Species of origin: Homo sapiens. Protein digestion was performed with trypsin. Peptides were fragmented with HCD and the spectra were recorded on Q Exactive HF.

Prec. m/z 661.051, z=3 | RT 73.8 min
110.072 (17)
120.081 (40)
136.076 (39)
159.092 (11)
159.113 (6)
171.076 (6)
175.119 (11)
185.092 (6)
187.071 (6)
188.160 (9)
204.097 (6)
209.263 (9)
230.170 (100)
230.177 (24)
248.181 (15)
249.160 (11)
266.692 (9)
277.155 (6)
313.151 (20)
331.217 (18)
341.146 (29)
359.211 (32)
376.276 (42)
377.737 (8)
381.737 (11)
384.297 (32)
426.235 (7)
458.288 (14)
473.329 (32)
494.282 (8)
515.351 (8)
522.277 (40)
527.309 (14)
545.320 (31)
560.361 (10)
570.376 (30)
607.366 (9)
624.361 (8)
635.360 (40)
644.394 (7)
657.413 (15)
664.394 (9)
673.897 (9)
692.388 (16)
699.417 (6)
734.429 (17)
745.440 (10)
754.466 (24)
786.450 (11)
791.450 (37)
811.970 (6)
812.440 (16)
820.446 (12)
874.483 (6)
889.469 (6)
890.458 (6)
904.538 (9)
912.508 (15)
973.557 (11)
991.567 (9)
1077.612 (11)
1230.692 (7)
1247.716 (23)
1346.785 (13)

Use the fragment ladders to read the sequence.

For precursor m/z 661.051 and charge 3+: neutral mass 1980.131 Da.

y ladder as read from the C-terminus, with water plus a proton (19.018) as the base:
y1 376.276: +357.258 = K(+229.16)
y(n) 1077.612: +701.336 = a gap (residues unknown)
y(n) 1247.716: +170.104 = a gap that may be A + V, or G + L/I (this step gives no order)
y(n) 1346.785: +99.069 = V
The whole peptide (MH+) lies 634.35 above the last y ion, matching a gap (residues unknown)

From a start of one proton (1.007), the b ions read from the N-terminal end:
b1 359.211: +358.204 = E with the terminal +229.16
b2 522.277: +163.066 = Y
b3 635.360: +113.083 = L/I
b4 734.429: +99.069 = V
b5 791.450: +57.021 = G
b6 904.538: +113.088 = L/I
b7 991.567: +87.029 = S

The complement of y 376.276 lies 614.30 from b 991.567: a gap (residues unknown)

That gives [TMT6plex]-EYLVGLS[614.30 Da]K[TMT6plex]; these steps do not settle the rest. L is written for L/I.

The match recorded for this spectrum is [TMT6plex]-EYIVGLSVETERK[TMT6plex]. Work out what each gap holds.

Gap 614.30 -> VETER (614.302)
Whole peptide: calculated 1980.130 Da, measured 1980.131.

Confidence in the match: very strong
Assigned peaks: Imm-Y = 136.08; tag ion = 230.17; internal YI-CO = 249.16; y2++ = 266.69; internal YI = 277.16; y3++ = 331.22; b1 = 359.21; y1 = 376.28; y4++ = 381.74; a2 = 494.28; y2-NH3 = 515.35; b2 = 522.28; a3 = 607.37; y9++ = 624.36; b3 = 635.36; y3-NH3 = 644.39; y10++ = 673.90; b4 = 734.43; y4-NH3 = 745.44; b5 = 791.45; y12++ = 811.97; y5-NH3 = 874.48; b6 = 904.54; b7-H2O = 973.56; b7 = 991.57; y7 = 1077.61; y9-NH3 = 1230.69; y9 = 1247.72; y10 = 1346.79